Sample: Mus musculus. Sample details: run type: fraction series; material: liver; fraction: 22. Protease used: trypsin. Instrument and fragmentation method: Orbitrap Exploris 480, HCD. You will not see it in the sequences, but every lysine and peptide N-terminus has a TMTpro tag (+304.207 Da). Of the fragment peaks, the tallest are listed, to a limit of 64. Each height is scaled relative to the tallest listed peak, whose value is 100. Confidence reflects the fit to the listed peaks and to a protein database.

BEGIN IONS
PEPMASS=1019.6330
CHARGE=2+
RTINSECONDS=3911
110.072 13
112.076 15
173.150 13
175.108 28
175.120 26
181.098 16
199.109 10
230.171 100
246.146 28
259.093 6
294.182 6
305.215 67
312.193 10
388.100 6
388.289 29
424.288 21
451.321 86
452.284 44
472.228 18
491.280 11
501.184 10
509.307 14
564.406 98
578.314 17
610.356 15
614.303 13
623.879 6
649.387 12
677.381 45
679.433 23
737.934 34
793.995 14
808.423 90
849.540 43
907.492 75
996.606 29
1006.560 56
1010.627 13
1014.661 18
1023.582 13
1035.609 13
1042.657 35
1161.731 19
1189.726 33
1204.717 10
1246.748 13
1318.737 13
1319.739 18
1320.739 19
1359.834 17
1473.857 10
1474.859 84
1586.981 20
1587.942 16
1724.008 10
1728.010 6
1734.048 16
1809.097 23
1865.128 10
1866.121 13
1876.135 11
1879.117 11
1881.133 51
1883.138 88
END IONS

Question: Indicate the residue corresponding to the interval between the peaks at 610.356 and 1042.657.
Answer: gap=432.301; residue=lysine (K) with a TMTpro tag; residue mass=432.302

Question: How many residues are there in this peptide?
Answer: Length: 10 residues.

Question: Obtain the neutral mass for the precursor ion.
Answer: Evaluating 2 × (m/z − 1.00728) gives 2037.251 Da.

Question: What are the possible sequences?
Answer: FGTKFGLDLK
Confidence in the match: firm, 99%

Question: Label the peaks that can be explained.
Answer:
* 564.406 = y2+
* 451.321 = y1+
* 1474.859 = b8+
* 305.215 = tag ion
* 452.284 = b1+
* 849.540 = y5+
* 1042.657 = b4+
* 737.934 = b8++
* 1189.726 = b5+
* 996.606 = y6+
* 679.433 = y3+
* 424.288 = a1+
* 1586.981 = y9+
* 1161.731 = a5+
* 1014.661 = a4+
* 1359.834 = b7+
* 1587.942 = b9+
* 610.356 = b3+
* 793.995 = y9++
* 509.307 = b2+
* 1010.627 = prec-H2O++
* 1246.748 = b6+
* 623.879 = b6++